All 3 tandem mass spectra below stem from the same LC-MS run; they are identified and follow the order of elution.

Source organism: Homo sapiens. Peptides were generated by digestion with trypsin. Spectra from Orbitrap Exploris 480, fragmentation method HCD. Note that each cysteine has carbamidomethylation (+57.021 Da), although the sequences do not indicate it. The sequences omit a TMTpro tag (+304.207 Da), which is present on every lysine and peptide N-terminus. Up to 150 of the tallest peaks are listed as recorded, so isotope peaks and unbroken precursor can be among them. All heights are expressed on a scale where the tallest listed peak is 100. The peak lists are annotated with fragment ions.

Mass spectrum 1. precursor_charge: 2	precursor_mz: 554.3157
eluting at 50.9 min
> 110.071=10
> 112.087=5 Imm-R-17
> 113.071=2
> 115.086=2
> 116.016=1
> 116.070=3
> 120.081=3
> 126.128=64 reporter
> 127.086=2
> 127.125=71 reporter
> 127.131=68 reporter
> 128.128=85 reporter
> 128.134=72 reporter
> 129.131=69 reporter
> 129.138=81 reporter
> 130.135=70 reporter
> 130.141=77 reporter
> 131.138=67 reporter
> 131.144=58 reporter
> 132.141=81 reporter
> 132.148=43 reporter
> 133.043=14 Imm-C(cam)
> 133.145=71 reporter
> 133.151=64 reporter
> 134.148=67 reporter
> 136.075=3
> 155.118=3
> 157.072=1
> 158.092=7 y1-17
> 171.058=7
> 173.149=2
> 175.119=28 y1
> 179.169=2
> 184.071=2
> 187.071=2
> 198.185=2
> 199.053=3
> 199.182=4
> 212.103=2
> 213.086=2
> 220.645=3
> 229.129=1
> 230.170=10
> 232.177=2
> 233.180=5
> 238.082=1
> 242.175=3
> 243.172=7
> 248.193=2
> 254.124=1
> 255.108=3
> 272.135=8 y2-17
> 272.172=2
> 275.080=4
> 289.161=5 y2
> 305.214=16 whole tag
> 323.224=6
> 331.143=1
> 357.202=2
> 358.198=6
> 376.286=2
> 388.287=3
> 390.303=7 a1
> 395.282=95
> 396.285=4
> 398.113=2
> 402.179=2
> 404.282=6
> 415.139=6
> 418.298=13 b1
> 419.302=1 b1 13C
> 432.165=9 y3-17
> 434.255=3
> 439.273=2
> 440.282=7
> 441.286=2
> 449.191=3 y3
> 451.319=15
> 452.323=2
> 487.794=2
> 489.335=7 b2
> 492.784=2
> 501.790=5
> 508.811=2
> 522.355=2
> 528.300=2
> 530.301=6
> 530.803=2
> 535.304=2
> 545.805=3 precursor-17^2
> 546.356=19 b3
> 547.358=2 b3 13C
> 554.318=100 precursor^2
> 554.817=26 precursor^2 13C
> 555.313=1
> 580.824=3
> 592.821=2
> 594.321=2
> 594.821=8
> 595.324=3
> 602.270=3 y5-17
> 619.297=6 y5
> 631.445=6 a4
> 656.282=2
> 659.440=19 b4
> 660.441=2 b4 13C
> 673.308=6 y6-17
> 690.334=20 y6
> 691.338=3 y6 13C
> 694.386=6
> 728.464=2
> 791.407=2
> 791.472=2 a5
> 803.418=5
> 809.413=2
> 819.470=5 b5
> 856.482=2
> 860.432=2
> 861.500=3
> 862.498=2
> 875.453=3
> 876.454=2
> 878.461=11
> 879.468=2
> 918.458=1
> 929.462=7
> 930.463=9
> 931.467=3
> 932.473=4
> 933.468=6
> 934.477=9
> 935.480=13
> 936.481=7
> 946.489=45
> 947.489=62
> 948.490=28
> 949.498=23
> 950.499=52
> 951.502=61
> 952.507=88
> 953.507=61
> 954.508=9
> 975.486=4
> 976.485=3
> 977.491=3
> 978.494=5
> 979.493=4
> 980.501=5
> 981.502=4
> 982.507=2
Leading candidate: IAGLCNR 99%
Formula: C40[13C]7H83N13[15N]2O13S
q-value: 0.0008

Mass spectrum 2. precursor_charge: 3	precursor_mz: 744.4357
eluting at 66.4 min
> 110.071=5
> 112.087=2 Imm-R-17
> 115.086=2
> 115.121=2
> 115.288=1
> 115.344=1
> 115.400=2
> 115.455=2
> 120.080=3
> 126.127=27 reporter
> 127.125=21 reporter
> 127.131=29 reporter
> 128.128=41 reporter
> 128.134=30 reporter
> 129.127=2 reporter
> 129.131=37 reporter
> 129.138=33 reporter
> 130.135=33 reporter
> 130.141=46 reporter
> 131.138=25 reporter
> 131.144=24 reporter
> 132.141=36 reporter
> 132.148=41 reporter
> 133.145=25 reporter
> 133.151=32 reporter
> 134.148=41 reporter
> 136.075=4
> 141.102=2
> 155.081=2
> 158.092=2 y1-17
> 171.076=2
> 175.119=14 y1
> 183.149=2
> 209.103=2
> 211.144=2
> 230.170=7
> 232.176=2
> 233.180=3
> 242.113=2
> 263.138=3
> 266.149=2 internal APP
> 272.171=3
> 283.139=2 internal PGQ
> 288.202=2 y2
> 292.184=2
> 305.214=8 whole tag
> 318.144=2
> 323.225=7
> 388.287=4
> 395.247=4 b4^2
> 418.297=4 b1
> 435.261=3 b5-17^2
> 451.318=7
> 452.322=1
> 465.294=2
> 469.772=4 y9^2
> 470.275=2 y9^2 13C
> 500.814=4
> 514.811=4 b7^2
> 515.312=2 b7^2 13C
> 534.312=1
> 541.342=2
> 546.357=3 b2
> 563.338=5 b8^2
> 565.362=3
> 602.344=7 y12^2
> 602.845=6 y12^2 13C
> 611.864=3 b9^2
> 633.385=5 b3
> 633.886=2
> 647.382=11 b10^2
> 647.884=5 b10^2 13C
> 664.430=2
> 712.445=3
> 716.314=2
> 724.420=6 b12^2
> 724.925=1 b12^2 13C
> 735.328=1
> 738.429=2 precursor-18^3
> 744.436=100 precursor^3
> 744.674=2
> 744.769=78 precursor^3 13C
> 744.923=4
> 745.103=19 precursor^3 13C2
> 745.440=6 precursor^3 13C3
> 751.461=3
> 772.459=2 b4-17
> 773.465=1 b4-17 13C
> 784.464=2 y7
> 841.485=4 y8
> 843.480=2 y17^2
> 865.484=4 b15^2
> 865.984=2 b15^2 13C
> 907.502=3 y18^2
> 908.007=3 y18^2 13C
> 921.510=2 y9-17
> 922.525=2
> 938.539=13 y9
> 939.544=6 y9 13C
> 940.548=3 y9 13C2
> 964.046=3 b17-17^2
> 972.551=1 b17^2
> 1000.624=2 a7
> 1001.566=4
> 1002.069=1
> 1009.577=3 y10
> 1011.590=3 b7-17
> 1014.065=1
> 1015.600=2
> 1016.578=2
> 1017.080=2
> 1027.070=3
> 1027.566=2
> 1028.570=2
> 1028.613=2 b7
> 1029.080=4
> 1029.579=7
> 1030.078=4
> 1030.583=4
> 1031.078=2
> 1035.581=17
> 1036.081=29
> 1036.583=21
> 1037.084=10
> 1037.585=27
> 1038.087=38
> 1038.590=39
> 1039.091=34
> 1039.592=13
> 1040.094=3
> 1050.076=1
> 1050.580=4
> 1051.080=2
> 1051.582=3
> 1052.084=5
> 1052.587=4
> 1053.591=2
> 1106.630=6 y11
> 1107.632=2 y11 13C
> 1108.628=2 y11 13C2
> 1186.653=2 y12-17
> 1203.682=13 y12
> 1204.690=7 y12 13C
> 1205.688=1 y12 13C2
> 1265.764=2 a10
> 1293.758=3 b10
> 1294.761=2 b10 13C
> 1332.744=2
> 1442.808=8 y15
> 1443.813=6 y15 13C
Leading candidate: LQSRPAAPPAPGPGQLTLR 99%
Formula: C93[13C]7H168N28[15N]2O27
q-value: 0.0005
Protein match: Synaptic vesicle membrane protein VAT-1 homolog (VAT1, Q99536)

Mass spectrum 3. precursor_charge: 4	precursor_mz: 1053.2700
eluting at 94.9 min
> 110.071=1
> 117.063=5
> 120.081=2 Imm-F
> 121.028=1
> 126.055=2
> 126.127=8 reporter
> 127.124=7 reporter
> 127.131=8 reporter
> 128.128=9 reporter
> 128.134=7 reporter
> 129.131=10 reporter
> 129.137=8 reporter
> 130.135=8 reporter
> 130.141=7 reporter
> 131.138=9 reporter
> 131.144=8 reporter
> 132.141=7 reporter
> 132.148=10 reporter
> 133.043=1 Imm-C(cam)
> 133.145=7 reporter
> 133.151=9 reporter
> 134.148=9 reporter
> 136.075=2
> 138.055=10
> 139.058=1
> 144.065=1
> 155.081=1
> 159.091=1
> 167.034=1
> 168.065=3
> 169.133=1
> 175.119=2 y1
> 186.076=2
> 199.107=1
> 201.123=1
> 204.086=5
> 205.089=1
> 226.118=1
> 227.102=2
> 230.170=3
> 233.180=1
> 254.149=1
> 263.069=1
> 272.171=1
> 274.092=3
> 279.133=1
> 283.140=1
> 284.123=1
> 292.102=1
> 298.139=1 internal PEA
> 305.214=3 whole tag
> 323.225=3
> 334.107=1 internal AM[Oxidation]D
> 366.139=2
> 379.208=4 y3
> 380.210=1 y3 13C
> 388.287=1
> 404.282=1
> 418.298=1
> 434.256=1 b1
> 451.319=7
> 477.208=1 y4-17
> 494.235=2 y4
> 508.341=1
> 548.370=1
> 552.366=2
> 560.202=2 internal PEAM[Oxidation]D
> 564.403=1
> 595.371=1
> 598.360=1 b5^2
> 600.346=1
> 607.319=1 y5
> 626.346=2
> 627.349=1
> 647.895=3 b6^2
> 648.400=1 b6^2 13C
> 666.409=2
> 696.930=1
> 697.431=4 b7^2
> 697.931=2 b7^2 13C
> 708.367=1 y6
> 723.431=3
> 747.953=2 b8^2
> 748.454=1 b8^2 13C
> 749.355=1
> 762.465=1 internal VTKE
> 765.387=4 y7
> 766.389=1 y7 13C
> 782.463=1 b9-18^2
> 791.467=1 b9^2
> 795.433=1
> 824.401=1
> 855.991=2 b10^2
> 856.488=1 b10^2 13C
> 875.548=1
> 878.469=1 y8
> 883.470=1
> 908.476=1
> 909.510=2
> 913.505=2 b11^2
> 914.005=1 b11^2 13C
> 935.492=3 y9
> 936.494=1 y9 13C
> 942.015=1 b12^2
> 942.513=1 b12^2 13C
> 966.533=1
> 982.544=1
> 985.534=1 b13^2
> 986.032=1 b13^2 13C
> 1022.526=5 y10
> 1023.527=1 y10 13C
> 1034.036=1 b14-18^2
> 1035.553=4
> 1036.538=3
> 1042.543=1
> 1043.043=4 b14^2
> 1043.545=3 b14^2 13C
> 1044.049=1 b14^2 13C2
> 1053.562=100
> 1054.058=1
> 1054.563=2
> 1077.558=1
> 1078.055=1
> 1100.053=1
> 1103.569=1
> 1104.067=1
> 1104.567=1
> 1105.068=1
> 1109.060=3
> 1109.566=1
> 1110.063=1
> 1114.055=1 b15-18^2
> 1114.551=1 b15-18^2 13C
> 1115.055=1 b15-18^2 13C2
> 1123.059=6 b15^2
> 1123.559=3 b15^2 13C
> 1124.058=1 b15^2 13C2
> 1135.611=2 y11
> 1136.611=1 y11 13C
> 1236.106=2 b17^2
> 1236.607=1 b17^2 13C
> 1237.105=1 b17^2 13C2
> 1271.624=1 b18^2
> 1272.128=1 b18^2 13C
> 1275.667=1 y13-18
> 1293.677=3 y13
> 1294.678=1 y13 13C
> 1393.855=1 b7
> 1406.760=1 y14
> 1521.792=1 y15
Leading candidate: EVTKEVVTSEDGSDCPEAM[Oxidation]DLGTLSGIGTLDGFR 99%
Formula: C165[13C]14H291N41[15N]4O66S2
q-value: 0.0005
Protein match: Fibrinogen alpha chain (FGA, P02671)